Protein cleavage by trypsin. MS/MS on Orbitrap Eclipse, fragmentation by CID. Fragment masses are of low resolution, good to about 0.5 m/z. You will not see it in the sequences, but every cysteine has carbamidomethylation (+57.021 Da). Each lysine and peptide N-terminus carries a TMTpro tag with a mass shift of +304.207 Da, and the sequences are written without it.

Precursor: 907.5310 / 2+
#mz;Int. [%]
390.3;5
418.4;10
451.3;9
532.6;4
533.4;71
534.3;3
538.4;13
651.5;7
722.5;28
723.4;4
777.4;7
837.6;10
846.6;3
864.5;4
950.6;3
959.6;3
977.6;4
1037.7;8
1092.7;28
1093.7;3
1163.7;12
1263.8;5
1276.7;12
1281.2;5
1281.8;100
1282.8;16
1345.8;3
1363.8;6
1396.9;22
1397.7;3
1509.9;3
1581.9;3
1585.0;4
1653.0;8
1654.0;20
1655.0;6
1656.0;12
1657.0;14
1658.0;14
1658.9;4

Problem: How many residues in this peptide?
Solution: Length: 11 residues.

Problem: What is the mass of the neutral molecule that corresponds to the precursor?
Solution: 1813.047 Da, the result of (m/z minus 1.00728) times 2.

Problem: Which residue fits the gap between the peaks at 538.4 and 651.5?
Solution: A residue mass of 113.1, that of leucine or isoleucine (L/I), matches the observed gap of 113.1.

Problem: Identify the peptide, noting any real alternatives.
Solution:
#1 IDPFSLDALSK	99%

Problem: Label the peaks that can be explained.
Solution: [(451.3, "y1 +K"), (538.4, "y2 +S"), (651.5, "y3 +L"), (722.5, "y4 +A"), (837.6, "y5 +D"), (950.6, "y6 +L"), (1037.7, "y7 +S"), (1281.8, "y9 +PF"), (1396.9, "y10 +D"), (418.4, "b1 +I"), (533.4, "b2 +D"), (777.4, "b4 +PF"), (864.5, "b5 +S"), (977.6, "b6 +L"), (1092.7, "b7 +D"), (1163.7, "b8 +A"), (1276.7, "b9 +L"), (1363.8, "b10 +S"), (1263.8, "y9-H2O"), (846.6, "b5-H2O"), (959.6, "b6-H2O"), (1345.8, "b10-H2O"), (390.3, "a1"), (534.3, "b2 M+1"), (723.4, "y4 M+1"), (1093.7, "b7 M+1"), (1282.8, "y9 M+1"), (1397.7, "y10 M+1")]